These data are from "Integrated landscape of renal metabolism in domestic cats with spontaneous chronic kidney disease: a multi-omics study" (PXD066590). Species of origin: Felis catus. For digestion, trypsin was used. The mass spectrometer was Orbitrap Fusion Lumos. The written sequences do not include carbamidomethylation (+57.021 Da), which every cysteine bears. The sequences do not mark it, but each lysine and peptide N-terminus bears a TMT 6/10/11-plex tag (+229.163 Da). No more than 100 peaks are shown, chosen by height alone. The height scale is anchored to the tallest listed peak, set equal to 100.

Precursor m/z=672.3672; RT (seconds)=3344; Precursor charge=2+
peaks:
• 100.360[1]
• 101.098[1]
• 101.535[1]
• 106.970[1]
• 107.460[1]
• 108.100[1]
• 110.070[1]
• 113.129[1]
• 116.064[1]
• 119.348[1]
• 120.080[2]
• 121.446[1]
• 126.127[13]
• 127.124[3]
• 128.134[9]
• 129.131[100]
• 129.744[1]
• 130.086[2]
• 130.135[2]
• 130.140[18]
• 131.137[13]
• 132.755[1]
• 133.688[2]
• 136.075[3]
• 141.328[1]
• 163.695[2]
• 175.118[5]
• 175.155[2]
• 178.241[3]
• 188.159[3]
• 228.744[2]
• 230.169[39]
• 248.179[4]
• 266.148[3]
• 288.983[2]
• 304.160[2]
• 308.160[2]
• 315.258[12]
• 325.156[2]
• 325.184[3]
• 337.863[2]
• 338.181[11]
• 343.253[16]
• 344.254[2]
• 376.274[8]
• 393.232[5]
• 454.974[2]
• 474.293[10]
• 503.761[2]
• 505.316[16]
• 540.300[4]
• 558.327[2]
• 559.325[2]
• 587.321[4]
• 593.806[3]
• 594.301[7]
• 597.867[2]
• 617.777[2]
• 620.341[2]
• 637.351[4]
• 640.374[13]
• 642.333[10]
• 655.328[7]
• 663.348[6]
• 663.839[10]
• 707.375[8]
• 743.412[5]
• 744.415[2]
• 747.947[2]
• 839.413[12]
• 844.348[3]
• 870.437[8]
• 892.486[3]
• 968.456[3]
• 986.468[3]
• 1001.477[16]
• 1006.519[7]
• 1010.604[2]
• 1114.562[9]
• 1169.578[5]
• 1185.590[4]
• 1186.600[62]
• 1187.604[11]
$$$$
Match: IMYSDEK, 99%
Modifications: only the fixed ones | Monoisotopic mass: 1342.7208 Da | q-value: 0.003 | Precursor neutral mass: 1342.720 Da | Order not shown by the fragments: none
Assignments: 129.131 [reporter]; 230.169 [intact tag]; 130.140 [reporter]; 343.253 [b1+]; 1001.477 [y6+]; 505.316 [y2+]; 131.137 [reporter]; 126.127 [reporter]; 839.413 [b5+]; 315.258 [a1+]; 474.293 [b2+]; 128.134 [reporter]; 376.274 [y1+]; 870.437 [y5+]; 707.375 [y4+]; 637.351 [b3+]; 968.456 [b6+]; 136.075 [immonium Y]; 127.124 [reporter]; 130.135 [reporter]; 620.341 [y3+]; 344.254 [b1+ isotope]